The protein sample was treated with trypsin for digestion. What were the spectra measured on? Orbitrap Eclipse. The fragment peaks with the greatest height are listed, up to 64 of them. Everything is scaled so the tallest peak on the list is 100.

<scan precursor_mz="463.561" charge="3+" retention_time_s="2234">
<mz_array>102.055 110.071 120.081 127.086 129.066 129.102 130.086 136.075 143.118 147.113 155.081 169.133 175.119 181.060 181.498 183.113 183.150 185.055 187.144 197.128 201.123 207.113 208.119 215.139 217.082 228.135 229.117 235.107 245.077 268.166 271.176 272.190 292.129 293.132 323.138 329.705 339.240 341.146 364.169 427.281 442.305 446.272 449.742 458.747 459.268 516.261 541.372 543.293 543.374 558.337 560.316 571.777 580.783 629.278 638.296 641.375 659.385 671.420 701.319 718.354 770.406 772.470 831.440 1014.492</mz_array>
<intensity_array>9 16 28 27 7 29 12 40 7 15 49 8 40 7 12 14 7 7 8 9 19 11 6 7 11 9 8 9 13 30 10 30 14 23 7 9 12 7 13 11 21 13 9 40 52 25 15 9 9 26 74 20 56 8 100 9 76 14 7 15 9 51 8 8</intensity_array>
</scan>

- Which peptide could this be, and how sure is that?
  LDEDEEDVLRR (high, 99%)

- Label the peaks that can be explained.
  102.055,immonium E
175.119,y1
201.123,a2
229.117,b2
272.190,y4++
329.705,y5++
427.281,y3-NH3
449.742,y7-H2O++
458.747,y7++
516.261,y8++
543.374,y4
571.777,y9-H2O++
580.783,y9++
638.296,y10++
641.375,y5-NH3
1014.492,y8-NH3

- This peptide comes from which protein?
  PH domain-containing protein (TGME49_202120, S8GEJ5), residues 299 to 309.

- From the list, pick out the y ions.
  y1, y4, y5, y7, y8, y9 and y10.

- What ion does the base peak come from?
  mz=638.296; ion=y10++; description=the last 10 residues (DEDEEDVLRR), charge 2+

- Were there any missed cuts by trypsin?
  The number of missed sites is 1: after R10.